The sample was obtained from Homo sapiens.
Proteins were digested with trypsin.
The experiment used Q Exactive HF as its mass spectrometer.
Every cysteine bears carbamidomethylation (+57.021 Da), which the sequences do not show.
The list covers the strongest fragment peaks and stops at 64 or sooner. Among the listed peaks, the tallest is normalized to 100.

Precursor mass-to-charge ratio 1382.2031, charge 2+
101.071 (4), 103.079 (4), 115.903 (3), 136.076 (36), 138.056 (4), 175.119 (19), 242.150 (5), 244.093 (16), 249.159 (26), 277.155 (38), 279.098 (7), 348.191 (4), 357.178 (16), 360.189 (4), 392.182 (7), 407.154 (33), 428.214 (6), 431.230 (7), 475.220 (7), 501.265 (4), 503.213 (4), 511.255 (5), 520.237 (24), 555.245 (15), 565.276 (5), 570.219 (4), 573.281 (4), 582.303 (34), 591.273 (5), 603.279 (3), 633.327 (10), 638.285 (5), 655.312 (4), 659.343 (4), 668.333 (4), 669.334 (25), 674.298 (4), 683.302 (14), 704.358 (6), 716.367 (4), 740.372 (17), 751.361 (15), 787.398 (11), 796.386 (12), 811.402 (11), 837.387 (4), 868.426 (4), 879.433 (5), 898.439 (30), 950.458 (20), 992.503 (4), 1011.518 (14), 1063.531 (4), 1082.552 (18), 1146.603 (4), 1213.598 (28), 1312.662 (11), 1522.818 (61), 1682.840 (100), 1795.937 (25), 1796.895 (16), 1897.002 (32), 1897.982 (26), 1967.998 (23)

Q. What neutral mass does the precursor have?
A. 2762.392 Da, which is the difference m/z − 1.00728 multiplied by 2.

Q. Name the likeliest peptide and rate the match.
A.
1. YLYDQLATICPIVMALSAASPFYR (confidence 0.99)

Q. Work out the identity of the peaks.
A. y15 (1682.840); y14 (1522.818); b2 (277.155); Y immonium (136.076); y4 (582.303); int. YDQ (407.154); y17 (1897.002); y8 (898.439); y11 (1213.598); a2 (249.159); y16 (1795.937); y5 (669.334); int. LYDQ (520.237); y18 (1967.998); b8-H2O (950.458); y1 (175.119); y10 (1082.552); y6 (740.372); int. DQL (357.178); int. DQ (244.093); b4 (555.245); b5 (683.302); y9 (1011.518); b6 (796.386); y7 (811.402); y12 (1312.662); int. YD (279.098); int. LYD (392.182); int. DQLA (428.214); int. QL (242.150); y4-NH3 (565.276); b9-H2O (1063.531); a5 (655.312); Q immonium (101.071)

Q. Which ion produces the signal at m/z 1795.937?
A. m/z: 1795.937 | Ion: y16 | Description: the last 16 residues (ICPIVMALSAASPFYR), charge 1+

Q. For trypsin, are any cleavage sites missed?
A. The peptide contains none.